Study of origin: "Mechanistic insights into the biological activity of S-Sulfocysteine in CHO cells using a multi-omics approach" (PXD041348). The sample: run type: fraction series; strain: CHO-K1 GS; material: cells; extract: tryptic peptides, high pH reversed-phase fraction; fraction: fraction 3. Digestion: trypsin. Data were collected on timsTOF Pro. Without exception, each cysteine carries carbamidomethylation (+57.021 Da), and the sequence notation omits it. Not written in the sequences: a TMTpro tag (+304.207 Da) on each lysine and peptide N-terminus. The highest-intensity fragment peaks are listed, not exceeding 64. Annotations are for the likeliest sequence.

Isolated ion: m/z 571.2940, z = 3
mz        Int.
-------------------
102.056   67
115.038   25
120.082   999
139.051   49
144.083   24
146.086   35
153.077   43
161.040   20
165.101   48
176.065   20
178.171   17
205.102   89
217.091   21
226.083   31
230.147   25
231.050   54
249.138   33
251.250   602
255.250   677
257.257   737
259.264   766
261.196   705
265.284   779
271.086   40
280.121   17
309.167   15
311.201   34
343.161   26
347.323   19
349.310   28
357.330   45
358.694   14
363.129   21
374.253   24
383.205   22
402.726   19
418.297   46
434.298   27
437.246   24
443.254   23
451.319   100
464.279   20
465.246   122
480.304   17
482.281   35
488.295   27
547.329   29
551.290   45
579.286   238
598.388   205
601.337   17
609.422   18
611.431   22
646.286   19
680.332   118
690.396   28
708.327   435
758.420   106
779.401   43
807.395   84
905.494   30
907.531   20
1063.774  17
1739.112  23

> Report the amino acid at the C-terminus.
Lysine, symbol K.

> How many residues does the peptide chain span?
It has 8 residues.

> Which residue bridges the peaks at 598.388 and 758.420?
Measured gap 160.032 versus residue mass 160.031: a match to cysteine (C) with carbamidomethylation.

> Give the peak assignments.
| m/z | ion |
|---|---|
| 451.319 | y1 +K |
| 598.388 | y2 +F |
| 758.420 | y3 +C |
| 905.494 | y4 +F |
| 465.246 | b1 +C |
| 579.286 | b2 +N |
| 708.327 | b3 +E |
| 807.395 | b4 +V |
| 434.298 | y1-NH3 |
| 437.246 | a1 |
| 551.290 | a2 |
| 680.332 | a3 |
| 779.401 | a4 |
| 343.161 | NEV internal |
| 102.056 | immonium E |
| 120.082 | immonium F |

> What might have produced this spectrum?
CNEVFCFK
Probability correct: 99%
Close rivals: none close

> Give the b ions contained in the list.
b1, b2, b3 and b4.